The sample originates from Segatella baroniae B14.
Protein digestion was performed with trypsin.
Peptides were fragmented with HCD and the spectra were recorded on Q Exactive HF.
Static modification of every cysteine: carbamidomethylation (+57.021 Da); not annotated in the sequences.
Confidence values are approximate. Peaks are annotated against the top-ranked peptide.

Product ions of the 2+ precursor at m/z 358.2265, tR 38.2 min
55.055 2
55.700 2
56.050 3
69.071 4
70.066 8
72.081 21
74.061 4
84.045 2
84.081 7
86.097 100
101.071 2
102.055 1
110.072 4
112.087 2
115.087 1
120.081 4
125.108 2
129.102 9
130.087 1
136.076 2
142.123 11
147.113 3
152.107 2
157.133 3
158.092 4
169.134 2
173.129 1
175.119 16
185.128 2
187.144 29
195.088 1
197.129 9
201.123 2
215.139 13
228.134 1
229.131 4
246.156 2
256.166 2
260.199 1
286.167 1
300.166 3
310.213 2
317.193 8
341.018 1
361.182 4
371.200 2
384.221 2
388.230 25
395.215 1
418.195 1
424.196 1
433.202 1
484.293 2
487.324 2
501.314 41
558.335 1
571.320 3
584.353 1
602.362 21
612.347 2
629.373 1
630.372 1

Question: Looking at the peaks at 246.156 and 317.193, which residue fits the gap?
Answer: The gap is 71.037, which matches alanine (A), residue mass 71.037.

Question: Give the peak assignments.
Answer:
74.061,immonium T
86.097,immonium L/I
112.087,immonium R-NH3
157.133,int(LA-CO)
158.092,y1-NH3
175.119,y1
185.128,int(LA)
187.144,a2
197.129,b2-H2O
215.139,b2
229.131,y2-NH3
246.156,y2
256.166,int(LAA)
300.166,y3-NH3
310.213,b3-H2O
317.193,y3
371.200,y4-NH3
388.230,y4
501.314,y5
584.353,y6-H2O
602.362,y6

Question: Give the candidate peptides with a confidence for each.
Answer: ITLAAAR [almost certain]

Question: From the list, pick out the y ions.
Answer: y1, y2, y3, y4, y5 and y6.

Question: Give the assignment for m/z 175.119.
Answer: That peak, m/z 175.119, is y1: the last residue (R), charge 1+.

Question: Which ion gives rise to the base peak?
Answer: The identity of the m/z 86.097 peak is immonium L/I: the immonium ion of leucine or isoleucine.